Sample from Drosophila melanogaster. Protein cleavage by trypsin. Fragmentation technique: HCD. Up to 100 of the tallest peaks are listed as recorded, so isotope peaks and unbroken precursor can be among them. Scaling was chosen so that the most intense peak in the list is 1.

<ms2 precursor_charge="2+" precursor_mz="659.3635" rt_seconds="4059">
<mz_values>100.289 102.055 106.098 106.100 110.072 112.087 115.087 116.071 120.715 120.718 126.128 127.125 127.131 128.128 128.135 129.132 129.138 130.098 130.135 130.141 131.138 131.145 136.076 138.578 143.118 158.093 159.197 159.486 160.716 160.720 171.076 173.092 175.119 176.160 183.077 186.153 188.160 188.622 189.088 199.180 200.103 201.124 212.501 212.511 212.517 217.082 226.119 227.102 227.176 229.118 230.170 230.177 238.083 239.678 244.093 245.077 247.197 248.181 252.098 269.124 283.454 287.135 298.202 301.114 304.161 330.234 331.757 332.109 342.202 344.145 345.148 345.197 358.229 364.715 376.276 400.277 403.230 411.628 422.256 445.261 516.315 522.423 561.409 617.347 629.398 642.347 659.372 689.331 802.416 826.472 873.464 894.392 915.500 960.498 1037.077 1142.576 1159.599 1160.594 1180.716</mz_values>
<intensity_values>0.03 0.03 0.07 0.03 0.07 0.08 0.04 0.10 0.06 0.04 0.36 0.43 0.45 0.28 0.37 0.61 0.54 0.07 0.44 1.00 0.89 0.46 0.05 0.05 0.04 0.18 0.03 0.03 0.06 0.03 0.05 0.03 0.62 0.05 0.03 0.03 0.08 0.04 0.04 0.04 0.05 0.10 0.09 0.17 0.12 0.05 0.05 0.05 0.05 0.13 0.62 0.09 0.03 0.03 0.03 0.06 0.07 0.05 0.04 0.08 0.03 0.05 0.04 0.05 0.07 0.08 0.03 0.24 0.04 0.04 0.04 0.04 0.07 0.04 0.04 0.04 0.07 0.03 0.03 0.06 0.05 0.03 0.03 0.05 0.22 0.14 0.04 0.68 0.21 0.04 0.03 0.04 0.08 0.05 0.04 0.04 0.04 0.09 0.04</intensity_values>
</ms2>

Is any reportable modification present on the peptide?
Yes. Modification list: a TMT 6/10/11-plex tag on the N-terminus.

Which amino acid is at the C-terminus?
That is arginine (R).

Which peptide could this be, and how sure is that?
[+229.1629]-QSEDLLVER (confidence 99%)

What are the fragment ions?
y1 = 175.119 | y2 = 304.161 | y3 = 403.230 | y4 = 516.315 | y5 = 629.398 | y7 = 873.464 | y8 = 960.498 | b1 = 358.229 | b2 = 445.261 | b4 = 689.331 | b5 = 802.416 | b6 = 915.500 | y1-NH3 = 158.093 | y2-NH3 = 287.135 | a1 = 330.234 | int(SED) = 332.109 | int(DLL) = 342.202 | E immonium = 102.055 | R-NH3 immonium = 112.087 | whole tag = 230.170 | reporter = 126.128 | reporter = 127.125 | reporter = 127.131 | reporter = 128.128 | reporter = 128.135 | reporter = 129.132 | reporter = 129.138 | reporter = 130.135 | reporter = 130.141 | reporter = 131.138 | reporter = 131.145

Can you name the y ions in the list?
y1, y2, y3, y4, y5, y7 and y8.